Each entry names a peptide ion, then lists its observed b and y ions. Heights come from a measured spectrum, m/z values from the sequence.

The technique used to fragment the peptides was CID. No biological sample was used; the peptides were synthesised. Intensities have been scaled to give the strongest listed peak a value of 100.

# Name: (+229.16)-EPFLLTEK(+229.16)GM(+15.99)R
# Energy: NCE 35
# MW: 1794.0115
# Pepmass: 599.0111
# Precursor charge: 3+
#m/z, Abundance, assignment
175.119, 5, y1+
359.213, 67, b1+
368.720, 30, y4++
379.176, 3, y3+
433.242, 2, y5++
456.266, 8, b2+
483.766, 5, y6++
540.308, 10, y7++
603.334, 18, b3+
670.384, 2, y9++
708.929, 69, b8++
716.418, 44, b4+
718.910, 100, y10++
736.434, 5, y4+
737.440, 30, b9++
810.957, 46, b10++
829.502, 16, b5+
930.550, 3, b6+
966.524, 2, y6+
1059.592, 21, b7+
$$$$

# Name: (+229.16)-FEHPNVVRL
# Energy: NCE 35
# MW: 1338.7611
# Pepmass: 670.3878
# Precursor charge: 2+
#m/z, Abundance, assignment
288.203, 3, y2+
349.221, 10, y6++
370.700, 2, b4++
377.239, 23, b1+
387.271, 4, y3+
427.722, 44, b5++
477.256, 42, b6++
486.340, 5, y4+
506.281, 100, b2+
526.790, 20, b7++
600.383, 4, y5+
604.841, 39, b8++
643.340, 73, b3+
697.436, 74, y6+
740.393, 1, b4+
834.494, 99, y7+
854.436, 8, b5+
953.504, 10, b6+
963.537, 27, y8+
1052.573, 12, b7+
$$$$

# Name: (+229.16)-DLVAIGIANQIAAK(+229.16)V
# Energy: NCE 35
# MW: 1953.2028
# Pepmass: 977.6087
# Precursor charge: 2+
#m/z, Abundance, assignment
345.197, 14, b1+
458.281, 23, b2+
475.344, 14, y2+
546.381, 17, y3+
557.350, 40, b3+
617.418, 20, y4+
628.387, 49, b4+
663.919, 3, y11++
699.438, 6, y12++
730.502, 11, y5+
741.471, 49, b5+
748.972, 6, y13++
798.492, 43, b6+
805.514, 11, y14++
858.561, 9, y6+
911.576, 31, b7+
919.069, 100, b14++
1043.641, 37, y8+
1096.656, 11, b9+
1156.725, 6, y9+
1213.747, 63, y10+
1224.715, 11, b10+
1326.831, 17, y11+
1337.799, 6, b11+
1397.868, 29, y12+
1408.836, 6, b12+
1479.873, 11, b13+
1496.936, 11, y13+
1610.020, 11, y14+
$$$$

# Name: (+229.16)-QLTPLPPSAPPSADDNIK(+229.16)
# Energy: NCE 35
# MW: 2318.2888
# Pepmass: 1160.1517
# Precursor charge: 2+
#m/z, Abundance, assignment
358.229, 5, b1+
376.276, 7, y1+
471.313, 9, b2+
572.361, 100, b3+
603.403, 12, y3+
718.430, 8, y4+
769.407, 11, y13++
782.497, 63, b5+
825.949, 13, y14++
833.457, 4, y5+
879.550, 3, b6+
904.494, 3, y6+
924.999, 3, y16++
976.603, 21, b7+
981.541, 9, y17++
991.526, 3, y7+
1063.635, 8, b8+
1088.578, 7, y8+
1134.672, 33, b9+
1185.631, 41, y9+
1256.668, 7, y10+
1343.700, 7, y11+
1415.810, 1, b12+
1440.753, 8, y12+
1486.847, 1, b13+
1537.806, 70, y13+
1601.874, 8, b14+
1650.890, 9, y14+
1716.901, 7, b15+
1747.943, 28, y15+
1830.943, 1, b16+
1848.990, 7, y16+
1944.028, 9, b17+
1962.074, 4, y17+
$$$$

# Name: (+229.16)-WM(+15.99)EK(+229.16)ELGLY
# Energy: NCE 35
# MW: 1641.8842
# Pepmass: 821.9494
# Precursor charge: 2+
#m/z, Abundance, assignment
416.250, 15, b1+
465.271, 1, y4+
525.296, 6, b4++
563.285, 4, b2+
589.818, 51, b5++
594.313, 2, y5+
614.328, 54, y8++
646.360, 43, b6++
674.870, 59, b7++
692.328, 13, b3+
731.412, 100, b8++
951.571, 23, y6+
1049.585, 1, b4+
1080.614, 9, y7+
1178.628, 2, b5+
1227.649, 9, y8+
1348.734, 1, b7+
$$$$

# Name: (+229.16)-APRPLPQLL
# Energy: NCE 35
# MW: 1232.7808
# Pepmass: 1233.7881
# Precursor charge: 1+
#m/z, Abundance, assignment
398.260, 2, b2+
470.297, 27, y4+
554.361, 41, b3+
583.381, 2, y5+
651.414, 3, b4+
680.434, 22, y6+
764.498, 25, b5+
836.535, 4, y7+
861.551, 8, b6+
933.588, 100, y8+
989.609, 52, b7+
1102.693, 86, b8+
$$$$

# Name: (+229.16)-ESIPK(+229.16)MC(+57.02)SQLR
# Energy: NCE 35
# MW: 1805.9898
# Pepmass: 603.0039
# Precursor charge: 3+
#m/z, Abundance, assignment
175.119, 7, y1+
288.203, 3, y2+
332.166, 1, y5++
359.213, 20, b1+
397.686, 1, y6++
416.262, 4, y3+
446.245, 27, b2+
503.294, 8, y4+
507.323, 50, b5++
559.329, 50, b3+
572.844, 54, b6++
576.315, 8, y7++
624.841, 79, y8++
652.859, 31, b7++
656.382, 2, b4+
663.324, 8, y5+
681.383, 22, y9++
696.375, 21, b8++
724.899, 60, y10++
760.404, 100, b9++
794.365, 19, y6+
816.946, 56, b10++
1248.675, 8, y8+
$$$$

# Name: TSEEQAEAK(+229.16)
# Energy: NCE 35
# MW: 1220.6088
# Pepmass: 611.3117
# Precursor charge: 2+
#m/z, Abundance, assignment
189.087, 1, b2+
318.130, 3, b3+
376.276, 77, y1+
447.313, 100, y2+
452.750, 3, y6++
517.272, 9, y7++
575.231, 28, b5+
576.355, 73, y3+
646.268, 26, b6+
647.393, 60, y4+
775.310, 57, b7+
846.348, 33, b8+
904.494, 11, y6+
1033.536, 1, y7+
$$$$